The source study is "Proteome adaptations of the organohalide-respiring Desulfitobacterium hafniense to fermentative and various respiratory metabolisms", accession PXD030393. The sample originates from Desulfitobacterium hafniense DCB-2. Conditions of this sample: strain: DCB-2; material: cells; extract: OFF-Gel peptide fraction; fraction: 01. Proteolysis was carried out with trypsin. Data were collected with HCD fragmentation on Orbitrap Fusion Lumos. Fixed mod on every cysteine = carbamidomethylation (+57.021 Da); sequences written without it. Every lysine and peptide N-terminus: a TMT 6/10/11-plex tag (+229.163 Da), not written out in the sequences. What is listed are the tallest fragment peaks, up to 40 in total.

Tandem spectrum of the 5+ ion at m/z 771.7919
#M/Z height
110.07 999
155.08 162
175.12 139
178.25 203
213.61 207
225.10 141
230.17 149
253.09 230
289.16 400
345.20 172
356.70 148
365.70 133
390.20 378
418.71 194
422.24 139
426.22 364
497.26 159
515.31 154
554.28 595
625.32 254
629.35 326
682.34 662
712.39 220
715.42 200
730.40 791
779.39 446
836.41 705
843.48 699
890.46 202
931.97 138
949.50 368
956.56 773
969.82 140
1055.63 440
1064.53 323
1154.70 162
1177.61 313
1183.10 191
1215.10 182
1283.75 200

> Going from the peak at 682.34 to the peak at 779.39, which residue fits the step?
Subtraction gives 97.05, which matches the residue mass of proline (P) (97.05).

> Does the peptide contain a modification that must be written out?
Yes, the peptide has oxidation on M16.

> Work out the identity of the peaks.
- 110.07: imm. H
- 155.08: internal GP
- 175.12: y1
- 213.61: y4++
- 225.10: internal HD-CO
- 230.17: tag ion
- 253.09: internal HD
- 289.16: y3
- 345.20: b1
- 390.20: y9++
- 418.71: y10++
- 426.22: y4
- 497.26: y5
- 515.31: b3
- 554.28: y6
- 625.32: y7
- 629.35: b4
- 682.34: y8
- 712.39: b5-H2O
- 730.40: b5
- 779.39: y9
- 836.41: y10
- 843.48: b6
- 890.46: b14++
- 931.97: b15-H2O++
- 949.50: y11
- 956.56: b7
- 1055.63: b8
- 1064.53: y12
- 1154.70: b9
- 1177.61: y13
- 1283.75: b10

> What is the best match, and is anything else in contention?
{"DLGNTLLVVEHDEDTM(+15.99)LTADHIIDIGPGAGAHGGR": 0.99}

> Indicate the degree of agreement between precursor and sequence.
Since the calculated m/z is 771.7894, the error works out to +3.2 ppm.

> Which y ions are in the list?
y1, y3, y4, y5, y6, y7, y8, y9, y10, y11, y12 and y13.

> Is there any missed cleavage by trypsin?
No, none.